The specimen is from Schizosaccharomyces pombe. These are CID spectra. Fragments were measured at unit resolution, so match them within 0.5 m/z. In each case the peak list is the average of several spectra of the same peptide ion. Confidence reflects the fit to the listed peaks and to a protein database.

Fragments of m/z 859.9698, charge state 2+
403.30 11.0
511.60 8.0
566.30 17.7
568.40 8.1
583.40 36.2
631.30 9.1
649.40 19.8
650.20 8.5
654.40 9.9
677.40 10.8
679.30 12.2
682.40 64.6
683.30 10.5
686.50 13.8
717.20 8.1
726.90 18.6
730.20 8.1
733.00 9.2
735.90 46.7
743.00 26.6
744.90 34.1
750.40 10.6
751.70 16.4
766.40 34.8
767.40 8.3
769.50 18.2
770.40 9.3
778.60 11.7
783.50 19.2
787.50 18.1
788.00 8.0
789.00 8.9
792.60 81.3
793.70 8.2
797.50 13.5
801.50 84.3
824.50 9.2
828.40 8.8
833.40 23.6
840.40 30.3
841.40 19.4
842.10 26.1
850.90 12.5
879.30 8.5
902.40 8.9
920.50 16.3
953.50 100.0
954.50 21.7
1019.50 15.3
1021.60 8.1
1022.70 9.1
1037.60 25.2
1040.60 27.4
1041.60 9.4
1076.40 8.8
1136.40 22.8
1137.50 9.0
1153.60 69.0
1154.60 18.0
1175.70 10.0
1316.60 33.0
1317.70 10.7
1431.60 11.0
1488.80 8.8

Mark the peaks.
953.50 (b9), 801.50 (b15^2+), 1153.60 (b11), 682.40 (b6), 583.40 (b5), 766.40 (y7), 744.90 (b14^2+), 1316.60 (b12), 840.40 (b8), 1040.60 (b10), 1037.60 (y10), 954.50 (b9 isotope), 841.40 (b8 isotope), 769.50 (b7), 1154.60 (b11 isotope), 566.30 (y5 or b5-NH3), 1019.50 (y10-H2O), 850.90 (parent-H2O^2+), 679.30 (y6), 1431.60 (b13), 403.30 (y4), 1317.70 (b12 isotope), 683.30 (b6 isotope), 654.40 (a6), 1041.60 (b10 isotope), 770.40 (b7 isotope), 1022.70 (b10-H2O), 1488.80 (b14), 879.30 (y8), 767.40 (y7 isotope)

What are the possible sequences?
RDPTIVSALSLYDGLV - 0.99

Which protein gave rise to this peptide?
Calcium-binding protein NCS-1 (ncs1, Q09711), residues 175 to 190.

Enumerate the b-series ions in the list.
b5, b6, b7, b8, b9, b10, b11, b12, b13, b14 and b15.